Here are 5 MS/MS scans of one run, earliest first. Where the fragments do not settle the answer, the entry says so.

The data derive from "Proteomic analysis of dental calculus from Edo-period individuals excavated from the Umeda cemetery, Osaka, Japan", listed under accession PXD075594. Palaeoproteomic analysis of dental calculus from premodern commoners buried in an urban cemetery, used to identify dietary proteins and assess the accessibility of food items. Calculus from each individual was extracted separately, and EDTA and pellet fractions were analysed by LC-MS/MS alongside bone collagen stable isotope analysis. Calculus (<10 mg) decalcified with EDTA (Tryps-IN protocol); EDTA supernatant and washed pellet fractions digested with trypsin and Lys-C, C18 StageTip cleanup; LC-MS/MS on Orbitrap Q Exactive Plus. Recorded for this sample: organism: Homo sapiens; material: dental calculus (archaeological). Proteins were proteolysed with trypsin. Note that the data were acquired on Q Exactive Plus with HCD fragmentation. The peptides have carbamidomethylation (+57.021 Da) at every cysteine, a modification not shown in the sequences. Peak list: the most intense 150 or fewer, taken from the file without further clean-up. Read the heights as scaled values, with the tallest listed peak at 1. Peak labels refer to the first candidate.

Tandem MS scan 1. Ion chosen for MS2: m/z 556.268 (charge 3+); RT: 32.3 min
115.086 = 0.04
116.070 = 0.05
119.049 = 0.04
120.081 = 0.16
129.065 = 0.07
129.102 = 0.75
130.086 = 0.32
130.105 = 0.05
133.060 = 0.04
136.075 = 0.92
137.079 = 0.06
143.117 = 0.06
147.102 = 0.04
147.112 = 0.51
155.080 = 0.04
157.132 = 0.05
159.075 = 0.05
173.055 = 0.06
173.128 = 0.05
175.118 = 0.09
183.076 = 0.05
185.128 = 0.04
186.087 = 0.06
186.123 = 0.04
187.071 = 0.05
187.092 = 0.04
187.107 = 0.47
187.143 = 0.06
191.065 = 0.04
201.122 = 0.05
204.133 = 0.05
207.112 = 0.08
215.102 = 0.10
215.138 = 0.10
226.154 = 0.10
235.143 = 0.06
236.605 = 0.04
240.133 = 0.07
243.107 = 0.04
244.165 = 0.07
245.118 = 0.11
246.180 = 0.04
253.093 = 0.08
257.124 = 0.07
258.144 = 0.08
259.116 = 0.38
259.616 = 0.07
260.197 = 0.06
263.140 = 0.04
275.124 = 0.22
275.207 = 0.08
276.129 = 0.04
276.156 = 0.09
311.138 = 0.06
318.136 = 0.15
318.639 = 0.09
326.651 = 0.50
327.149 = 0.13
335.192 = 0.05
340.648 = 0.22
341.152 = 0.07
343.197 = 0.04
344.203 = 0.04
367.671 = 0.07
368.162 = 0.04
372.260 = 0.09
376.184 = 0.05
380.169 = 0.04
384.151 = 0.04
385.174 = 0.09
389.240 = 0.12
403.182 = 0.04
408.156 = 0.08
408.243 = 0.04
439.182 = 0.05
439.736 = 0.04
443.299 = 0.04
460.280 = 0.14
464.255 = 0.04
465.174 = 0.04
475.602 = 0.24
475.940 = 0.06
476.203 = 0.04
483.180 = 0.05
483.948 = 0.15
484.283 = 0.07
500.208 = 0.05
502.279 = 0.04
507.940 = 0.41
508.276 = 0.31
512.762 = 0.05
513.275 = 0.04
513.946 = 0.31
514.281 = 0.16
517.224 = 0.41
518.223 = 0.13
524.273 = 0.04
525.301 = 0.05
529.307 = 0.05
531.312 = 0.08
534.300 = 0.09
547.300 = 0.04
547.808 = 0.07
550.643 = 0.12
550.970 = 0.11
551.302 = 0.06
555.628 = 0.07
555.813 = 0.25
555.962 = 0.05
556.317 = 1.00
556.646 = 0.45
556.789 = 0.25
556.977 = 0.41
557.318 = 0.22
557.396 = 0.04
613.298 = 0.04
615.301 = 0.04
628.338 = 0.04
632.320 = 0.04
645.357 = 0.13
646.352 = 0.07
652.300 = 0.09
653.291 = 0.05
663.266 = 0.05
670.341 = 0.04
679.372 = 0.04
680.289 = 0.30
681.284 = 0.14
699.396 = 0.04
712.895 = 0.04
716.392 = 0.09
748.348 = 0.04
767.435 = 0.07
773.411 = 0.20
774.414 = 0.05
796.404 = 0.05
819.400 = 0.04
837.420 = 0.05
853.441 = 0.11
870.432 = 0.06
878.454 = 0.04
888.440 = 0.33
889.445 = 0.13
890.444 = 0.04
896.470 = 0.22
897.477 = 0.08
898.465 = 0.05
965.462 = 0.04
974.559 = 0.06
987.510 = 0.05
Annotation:
147.112: y1 +K
276.156: y2 +E
389.240: y3 +L
460.280: y4 +A
531.312: y5 +A
645.357: y6 +N
716.392: y7 +A
773.411: y8 +G
888.440: y9 +N[Deamidated]
987.510: y10 +V
275.124: b2 +HH
403.182: b3 +Q
517.224: b4 +N
259.116: b4++
680.289: b5 +Y
340.648: b5++
476.203: b8++ +VN[Deamidated]G
129.102: y1-H2O
130.086: y1-NH3
258.144: y2-H2O
870.432: y9-H2O
385.174: b3-H2O
663.266: b5-NH3
439.182: b7-NH3++
243.107: GAN internal
257.124: ANA internal
380.169: HQN internal
136.075: immonium Y
130.105: y1-H2O iso1
137.079: immonium Y iso1
259.616: b4++ iso1
276.129: b2 iso1
341.152: b5++ iso1
518.223: b4 iso1
774.414: y8 iso1
889.445: y9 iso1
890.444: y9 iso2
Leading candidate: HHQNYVN[Deamidated]GANAALEK
Match probability: 99%

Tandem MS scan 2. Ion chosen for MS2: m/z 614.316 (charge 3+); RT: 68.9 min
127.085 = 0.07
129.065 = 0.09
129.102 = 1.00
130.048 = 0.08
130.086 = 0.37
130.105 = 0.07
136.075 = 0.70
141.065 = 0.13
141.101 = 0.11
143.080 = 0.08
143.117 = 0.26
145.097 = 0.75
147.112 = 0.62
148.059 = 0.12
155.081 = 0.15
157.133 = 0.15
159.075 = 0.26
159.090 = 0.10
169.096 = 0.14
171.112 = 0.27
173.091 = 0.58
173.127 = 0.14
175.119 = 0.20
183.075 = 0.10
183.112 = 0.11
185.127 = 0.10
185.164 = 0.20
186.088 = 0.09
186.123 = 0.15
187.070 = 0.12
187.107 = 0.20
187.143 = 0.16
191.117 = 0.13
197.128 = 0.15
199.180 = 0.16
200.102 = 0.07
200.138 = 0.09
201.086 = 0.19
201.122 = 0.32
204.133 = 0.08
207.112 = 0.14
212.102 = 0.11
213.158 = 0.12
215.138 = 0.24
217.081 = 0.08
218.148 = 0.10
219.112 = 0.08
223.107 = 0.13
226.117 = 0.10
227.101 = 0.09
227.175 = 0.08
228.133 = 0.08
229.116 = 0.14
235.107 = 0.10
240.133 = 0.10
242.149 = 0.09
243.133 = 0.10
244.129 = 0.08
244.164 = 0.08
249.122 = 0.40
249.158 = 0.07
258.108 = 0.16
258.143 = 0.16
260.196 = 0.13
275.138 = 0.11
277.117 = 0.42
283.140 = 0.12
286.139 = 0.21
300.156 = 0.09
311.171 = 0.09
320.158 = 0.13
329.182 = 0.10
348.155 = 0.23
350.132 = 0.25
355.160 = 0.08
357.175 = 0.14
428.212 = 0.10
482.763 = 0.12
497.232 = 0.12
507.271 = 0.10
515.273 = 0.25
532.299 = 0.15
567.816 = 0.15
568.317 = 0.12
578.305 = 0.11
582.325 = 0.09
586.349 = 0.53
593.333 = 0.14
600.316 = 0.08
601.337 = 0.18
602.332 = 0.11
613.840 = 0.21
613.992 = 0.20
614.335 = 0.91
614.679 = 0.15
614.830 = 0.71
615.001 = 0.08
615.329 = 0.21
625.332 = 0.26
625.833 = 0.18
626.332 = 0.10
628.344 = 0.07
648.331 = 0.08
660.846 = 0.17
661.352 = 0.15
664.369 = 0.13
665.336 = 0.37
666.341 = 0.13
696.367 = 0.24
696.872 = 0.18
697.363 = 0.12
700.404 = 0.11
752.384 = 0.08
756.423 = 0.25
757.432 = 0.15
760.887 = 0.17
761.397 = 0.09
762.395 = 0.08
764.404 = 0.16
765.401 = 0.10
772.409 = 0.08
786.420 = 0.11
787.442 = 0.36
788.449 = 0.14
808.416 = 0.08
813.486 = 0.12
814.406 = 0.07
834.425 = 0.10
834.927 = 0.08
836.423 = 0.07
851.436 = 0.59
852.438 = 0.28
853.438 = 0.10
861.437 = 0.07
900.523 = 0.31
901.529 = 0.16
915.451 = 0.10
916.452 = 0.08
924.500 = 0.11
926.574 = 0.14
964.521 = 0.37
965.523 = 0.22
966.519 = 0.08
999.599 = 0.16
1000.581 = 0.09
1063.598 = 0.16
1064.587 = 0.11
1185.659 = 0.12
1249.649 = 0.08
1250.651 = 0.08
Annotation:
147.112: y1 +K
507.271: y4 +GM[Oxidation]R
578.305: y5 +A
665.336: y6 +S
764.404: y7 +V
851.436: y8 +S
964.521: y9 +I
482.763: y9++
1063.598: y10 +V
532.299: y10++
567.816: y11++ +A
1249.649: y12 +D
625.332: y12++
660.846: y13++ +A
696.367: y14++ +A
760.887: y15++ +E
834.425: y16++ +F
173.091: b2 +TA
320.158: b3 +F
129.102: y1-H2O
130.086: y1-NH3
601.337: y6-CH4SO
700.404: y7-CH4SO
787.442: y8-CH4SO
900.523: y9-CH4SO
1185.659: y12-CH4SO
593.333: y12-CH4SO++
664.369: y14-CH4SO++
155.081: b2-H2O
145.097: a2
240.133: VSA-H2O internal
258.108: AAD internal
258.143: VSA internal
286.139: DAV internal
348.155: AFE internal
357.175: ADAV internal
130.105: y1-H2O iso1
568.317: y11++ iso1
625.833: y12++ iso1
626.332: y12++ iso2
661.352: y13++ iso1
666.341: y6 iso1
696.872: y14++ iso1
765.401: y7 iso1
788.449: y8-CH4SO iso1
834.927: y16++ iso1
852.438: y8 iso1
853.438: y8 iso2
901.529: y9-CH4SO iso1
965.523: y9 iso1
966.519: y9 iso2
1250.651: y12 iso1
Leading candidate: TAFEAADAVISVSAGM[Oxidation]RK as its M+1 isotope
Match probability: 99%

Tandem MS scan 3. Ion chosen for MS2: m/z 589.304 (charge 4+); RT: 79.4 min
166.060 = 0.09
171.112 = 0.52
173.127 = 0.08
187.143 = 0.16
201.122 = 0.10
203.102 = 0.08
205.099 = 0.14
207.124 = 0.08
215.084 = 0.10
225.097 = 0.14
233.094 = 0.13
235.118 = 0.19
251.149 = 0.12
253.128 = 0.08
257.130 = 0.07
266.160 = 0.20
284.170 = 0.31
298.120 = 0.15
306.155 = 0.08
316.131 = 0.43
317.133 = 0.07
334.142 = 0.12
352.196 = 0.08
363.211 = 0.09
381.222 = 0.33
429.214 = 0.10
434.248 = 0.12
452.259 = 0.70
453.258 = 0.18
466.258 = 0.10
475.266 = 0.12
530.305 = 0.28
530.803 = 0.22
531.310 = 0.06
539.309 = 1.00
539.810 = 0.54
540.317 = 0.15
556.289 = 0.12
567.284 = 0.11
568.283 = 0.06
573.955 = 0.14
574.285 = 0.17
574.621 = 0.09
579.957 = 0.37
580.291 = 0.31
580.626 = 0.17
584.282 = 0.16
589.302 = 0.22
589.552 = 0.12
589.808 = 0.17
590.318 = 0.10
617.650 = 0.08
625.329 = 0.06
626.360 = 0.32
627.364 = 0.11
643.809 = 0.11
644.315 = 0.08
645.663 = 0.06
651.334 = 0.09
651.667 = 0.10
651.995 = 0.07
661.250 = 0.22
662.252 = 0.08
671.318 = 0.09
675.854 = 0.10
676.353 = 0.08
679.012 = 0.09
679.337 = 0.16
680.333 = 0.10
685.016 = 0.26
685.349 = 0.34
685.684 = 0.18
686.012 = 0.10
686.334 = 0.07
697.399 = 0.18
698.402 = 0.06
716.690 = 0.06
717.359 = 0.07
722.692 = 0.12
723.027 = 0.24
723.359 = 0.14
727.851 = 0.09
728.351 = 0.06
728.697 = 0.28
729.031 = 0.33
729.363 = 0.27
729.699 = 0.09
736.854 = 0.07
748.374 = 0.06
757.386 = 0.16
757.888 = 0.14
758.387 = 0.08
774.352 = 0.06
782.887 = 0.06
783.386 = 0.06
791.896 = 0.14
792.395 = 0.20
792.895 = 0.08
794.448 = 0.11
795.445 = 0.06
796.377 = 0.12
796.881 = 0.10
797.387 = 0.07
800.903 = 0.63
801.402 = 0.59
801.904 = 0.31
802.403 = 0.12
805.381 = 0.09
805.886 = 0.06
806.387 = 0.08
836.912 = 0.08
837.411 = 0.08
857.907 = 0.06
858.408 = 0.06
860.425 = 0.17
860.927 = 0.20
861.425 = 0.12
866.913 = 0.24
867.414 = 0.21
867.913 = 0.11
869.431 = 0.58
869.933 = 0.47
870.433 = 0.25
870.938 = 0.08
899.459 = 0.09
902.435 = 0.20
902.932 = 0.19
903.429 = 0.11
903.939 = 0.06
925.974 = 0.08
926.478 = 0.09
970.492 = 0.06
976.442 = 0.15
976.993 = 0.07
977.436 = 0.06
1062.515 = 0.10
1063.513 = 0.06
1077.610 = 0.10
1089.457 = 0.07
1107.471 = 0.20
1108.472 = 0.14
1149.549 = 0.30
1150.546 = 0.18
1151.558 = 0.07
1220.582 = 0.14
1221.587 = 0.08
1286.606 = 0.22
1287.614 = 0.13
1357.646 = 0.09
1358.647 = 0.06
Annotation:
284.170: y2 +HK
381.222: y3 +P
452.259: y4 +A
567.284: y5 +D
1077.610: y9
539.309: y9++
625.329: y11++ +GD
675.854: y12++ +T
757.386: y13++ +Y
800.903: y14++ +S
869.431: y15++ +H
579.957: y15+++
925.974: y16++ +I
617.650: y16+++
651.334: y17+++ +T
685.016: y18+++ +T
728.697: y19+++ +M
171.112: b2 +GI
266.160: y2-H2O
363.211: y3-H2O
434.248: y4-H2O
530.305: y9-H2O++
791.896: y14-H2O++
792.395: y14-NH3++
860.425: y15-H2O++
860.927: y15-NH3++
589.302: precursor++++
203.102: TT internal
205.099: MT-CO internal
207.124: PH-CO internal
215.084: MT-H2O internal
225.097: HS internal
233.094: MT internal
235.118: PH internal
251.149: IH internal
306.155: APH internal
316.131: MTT-H2O internal
334.142: MTT internal
352.196: TIH internal
317.133: MTT-H2O internal iso1
530.803: y9-H2O++ iso1
539.810: y9++ iso1
540.317: y9++ iso2
568.283: y5 iso1
580.291: y15+++ iso1
580.626: y15+++ iso2
589.552: precursor++++ iso1
589.808: precursor++++ iso2
651.667: y17+++ iso1
676.353: y12++ iso1
685.349: y18+++ iso1
685.684: y18+++ iso2
729.031: y19+++ iso1
729.363: y19+++ iso2
729.699: y19+++ iso3
757.888: y13++ iso1
758.387: y13++ iso2
792.895: y14-NH3++ iso1
801.402: y14++ iso1
801.904: y14++ iso2
802.403: y14++ iso3
861.425: y15-NH3++ iso1
869.933: y15++ iso1
870.433: y15++ iso2
870.938: y15++ iso3
926.478: y16++ iso1
Leading candidate: GIMTTIHSYTGDQR[Methyl]VLDAPHK
Match probability: 70%
Close rivals: GIMTTIHSYTGDQRVLD[Methyl]APHK (prob. 15%); something else (prob. 15%)
The peaks do not settle the modification site.

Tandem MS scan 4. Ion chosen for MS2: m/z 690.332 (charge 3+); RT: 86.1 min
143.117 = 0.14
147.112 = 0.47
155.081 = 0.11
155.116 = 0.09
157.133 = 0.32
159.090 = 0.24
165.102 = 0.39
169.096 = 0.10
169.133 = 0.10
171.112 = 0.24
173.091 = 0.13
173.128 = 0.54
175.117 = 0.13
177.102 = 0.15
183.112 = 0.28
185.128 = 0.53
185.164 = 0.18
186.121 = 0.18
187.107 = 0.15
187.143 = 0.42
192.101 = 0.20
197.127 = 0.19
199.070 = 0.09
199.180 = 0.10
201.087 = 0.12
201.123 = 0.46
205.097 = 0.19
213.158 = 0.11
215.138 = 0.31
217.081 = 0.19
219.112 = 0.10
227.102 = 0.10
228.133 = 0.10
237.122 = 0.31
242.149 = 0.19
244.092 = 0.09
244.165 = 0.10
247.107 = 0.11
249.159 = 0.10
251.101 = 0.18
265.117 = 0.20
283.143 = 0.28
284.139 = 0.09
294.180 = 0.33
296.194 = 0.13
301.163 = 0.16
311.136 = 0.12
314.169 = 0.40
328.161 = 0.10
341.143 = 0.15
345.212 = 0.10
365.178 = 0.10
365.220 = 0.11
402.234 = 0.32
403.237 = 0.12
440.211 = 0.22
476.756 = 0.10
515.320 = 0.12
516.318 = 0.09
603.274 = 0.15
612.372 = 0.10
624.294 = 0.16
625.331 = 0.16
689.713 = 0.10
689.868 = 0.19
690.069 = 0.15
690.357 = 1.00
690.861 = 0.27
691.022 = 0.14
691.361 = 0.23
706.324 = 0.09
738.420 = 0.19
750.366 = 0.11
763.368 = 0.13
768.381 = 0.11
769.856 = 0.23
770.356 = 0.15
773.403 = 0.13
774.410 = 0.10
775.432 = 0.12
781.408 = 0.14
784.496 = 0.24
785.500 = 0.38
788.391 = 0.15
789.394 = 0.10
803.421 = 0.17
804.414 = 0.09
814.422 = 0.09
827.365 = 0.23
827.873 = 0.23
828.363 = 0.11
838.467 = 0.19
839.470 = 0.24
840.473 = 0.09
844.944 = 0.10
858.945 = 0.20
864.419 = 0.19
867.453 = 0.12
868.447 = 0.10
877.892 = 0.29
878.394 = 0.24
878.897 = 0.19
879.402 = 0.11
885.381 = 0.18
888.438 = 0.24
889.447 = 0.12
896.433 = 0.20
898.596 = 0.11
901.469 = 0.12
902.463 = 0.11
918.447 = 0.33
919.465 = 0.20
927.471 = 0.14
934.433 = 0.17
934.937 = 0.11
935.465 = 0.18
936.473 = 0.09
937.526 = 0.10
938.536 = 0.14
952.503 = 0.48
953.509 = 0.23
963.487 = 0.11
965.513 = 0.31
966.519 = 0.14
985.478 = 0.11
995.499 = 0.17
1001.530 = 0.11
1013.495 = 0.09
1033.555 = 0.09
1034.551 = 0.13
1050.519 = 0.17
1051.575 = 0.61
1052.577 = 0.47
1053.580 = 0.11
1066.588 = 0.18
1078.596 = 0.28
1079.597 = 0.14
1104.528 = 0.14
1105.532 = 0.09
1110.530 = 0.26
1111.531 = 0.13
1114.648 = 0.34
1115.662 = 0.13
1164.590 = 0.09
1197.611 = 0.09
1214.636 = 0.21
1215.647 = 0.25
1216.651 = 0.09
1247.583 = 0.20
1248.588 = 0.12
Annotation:
147.112: y1 +K
294.180: y2 +F
365.220: y3 +A
183.112: y3++
781.408: y7
896.433: y8 +D
995.499: y9 +V
1110.530: y10 +D
1247.583: y11 +H
624.294: y11++
769.856: y14++ +GAY
827.365: y15++ +D
877.892: y16++ +T
934.433: y17++ +L
201.123: b2 +VT
440.211: y8-NH3++
296.194: b3-H2O
173.128: a2
244.092: DGA internal
314.169: ELA internal
770.356: y14++ iso1
827.873: y15++ iso1
878.394: y16++ iso1
878.897: y16++ iso2
879.402: y16++ iso3
934.937: y17++ iso1
1111.531: y10 iso1
1248.588: y11 iso1
Leading candidate: VTLTDGAYHDVDSSELAFK as its M+1 isotope
Match probability: 99%

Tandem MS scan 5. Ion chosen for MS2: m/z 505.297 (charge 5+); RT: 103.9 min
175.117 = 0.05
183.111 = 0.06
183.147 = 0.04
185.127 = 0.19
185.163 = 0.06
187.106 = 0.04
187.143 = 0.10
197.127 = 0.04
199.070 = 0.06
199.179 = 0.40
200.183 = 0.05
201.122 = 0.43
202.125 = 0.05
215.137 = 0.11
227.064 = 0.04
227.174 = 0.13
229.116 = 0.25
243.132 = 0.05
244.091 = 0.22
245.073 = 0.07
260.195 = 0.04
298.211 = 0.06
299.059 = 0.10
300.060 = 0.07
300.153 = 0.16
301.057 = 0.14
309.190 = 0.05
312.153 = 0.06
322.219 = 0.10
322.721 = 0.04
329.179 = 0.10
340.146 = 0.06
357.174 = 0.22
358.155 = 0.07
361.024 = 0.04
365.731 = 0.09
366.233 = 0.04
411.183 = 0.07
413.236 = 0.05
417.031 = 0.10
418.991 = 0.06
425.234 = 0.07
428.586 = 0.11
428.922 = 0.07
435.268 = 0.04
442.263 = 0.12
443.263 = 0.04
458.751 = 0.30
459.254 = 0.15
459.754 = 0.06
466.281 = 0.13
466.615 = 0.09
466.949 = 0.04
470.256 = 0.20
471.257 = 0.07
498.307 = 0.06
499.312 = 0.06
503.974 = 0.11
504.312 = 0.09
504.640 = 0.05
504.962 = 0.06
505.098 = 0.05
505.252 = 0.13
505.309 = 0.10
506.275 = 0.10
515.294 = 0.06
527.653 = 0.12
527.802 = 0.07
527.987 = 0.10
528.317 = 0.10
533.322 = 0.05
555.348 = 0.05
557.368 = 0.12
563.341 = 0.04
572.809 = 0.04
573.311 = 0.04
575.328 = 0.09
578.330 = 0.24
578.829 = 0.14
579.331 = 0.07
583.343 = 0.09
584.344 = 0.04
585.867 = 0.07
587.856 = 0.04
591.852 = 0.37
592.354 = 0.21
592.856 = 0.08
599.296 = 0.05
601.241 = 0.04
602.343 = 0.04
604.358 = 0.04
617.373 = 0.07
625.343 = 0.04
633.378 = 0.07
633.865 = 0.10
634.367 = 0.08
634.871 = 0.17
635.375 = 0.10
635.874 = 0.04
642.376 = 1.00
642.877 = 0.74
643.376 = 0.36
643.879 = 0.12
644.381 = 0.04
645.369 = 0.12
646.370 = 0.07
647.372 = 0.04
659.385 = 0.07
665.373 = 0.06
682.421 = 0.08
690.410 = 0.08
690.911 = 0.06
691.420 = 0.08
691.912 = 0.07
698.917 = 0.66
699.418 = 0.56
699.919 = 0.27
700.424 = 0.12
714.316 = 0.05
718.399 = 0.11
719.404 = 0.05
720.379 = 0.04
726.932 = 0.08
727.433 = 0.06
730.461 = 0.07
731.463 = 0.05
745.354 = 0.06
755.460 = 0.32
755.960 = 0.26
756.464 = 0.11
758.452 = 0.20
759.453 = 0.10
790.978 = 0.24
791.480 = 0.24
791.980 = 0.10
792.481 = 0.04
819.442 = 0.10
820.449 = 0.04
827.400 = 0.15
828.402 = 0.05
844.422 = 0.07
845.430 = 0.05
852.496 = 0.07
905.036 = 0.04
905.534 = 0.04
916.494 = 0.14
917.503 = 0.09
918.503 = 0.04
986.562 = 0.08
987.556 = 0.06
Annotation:
322.219: y5++
435.268: y7++ +PE
499.312: y8++ +K
563.341: y9++ +Q
591.852: y10++ +G
642.376: y11++ +T
428.586: y11+++
698.917: y12++ +I
466.281: y12+++
755.460: y13++ +L
790.978: y14++ +A
527.653: y14+++
905.036: y16++ +DL
227.174: b2 +LI
470.256: b5 +N[Deamidated]GA
583.343: b6 +L
827.400: b8 +ED
201.122: y2-NH3
852.496: y7-NH3
633.865: y11-NH3++
690.410: y12-NH3++
199.179: a2
442.263: a5
555.348: a6
185.127: AL internal
187.143: IT-CO internal
197.127: IT-H2O internal
215.137: IT internal
227.064: ED-H2O internal
229.116: IN[Deamidated] internal
243.132: LE internal
244.091: N[Deamidated]GA internal
245.073: ED internal
298.211: LAL internal
300.153: DLA internal
340.146: LED-H2O internal
357.174: IN[Deamidated]GA internal
358.155: LED internal
413.236: DLAL internal
200.183: a2 iso1
202.125: y2-NH3 iso1
322.721: y5++ iso1
428.922: y11+++ iso1
443.263: a5 iso1
466.615: y12+++ iso1
466.949: y12+++ iso2
471.257: b5 iso1
527.987: y14+++ iso1
528.317: y14+++ iso2
584.344: b6 iso1
592.354: y10++ iso1
592.856: y10++ iso2
634.367: y11-NH3++ iso1
634.871: y11-NH3++ iso2
635.375: y11-NH3++ iso3
642.877: y11++ iso1
643.376: y11++ iso2
643.879: y11++ iso3
690.911: y12-NH3++ iso1
699.418: y12++ iso1
699.919: y12++ iso2
700.424: y12++ iso3
755.960: y13++ iso1
756.464: y13++ iso2
791.480: y14++ iso1
791.980: y14++ iso2
792.481: y14++ iso3
828.402: b8 iso1
905.534: y16++ iso1
Leading candidate: LIN[Deamidated]GALEDLALITGQKPELRRAK as its M+2 isotope
Match probability: 90%